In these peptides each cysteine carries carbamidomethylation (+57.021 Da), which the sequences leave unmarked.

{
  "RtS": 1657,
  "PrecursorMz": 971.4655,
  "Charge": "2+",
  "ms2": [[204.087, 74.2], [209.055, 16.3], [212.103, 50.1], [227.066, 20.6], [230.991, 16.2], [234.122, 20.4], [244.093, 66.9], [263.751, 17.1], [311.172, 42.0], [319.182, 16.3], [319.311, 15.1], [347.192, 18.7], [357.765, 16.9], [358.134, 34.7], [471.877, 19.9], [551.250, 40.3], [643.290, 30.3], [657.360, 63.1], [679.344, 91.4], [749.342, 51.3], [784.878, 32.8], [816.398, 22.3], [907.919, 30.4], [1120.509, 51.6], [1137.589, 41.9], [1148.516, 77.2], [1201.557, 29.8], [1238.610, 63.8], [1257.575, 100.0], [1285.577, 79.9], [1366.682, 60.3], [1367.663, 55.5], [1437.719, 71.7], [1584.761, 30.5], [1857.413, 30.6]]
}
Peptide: unassigned
Neutral mass: 1940.916 Da

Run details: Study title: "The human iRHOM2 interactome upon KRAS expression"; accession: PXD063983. The sample was prepared from Homo sapiens. Conditions of this sample: material: cells (anti-HA immunoprecipitate); genotype: HA-iRhom2 wild type; treatment: GFP control; medium: DMEM high glucose with 10% FBS; extract: anti-HA pull-down, on-bead tryptic digest. Digestion enzyme: trypsin. How were the spectra acquired? On Q Exactive, using HCD.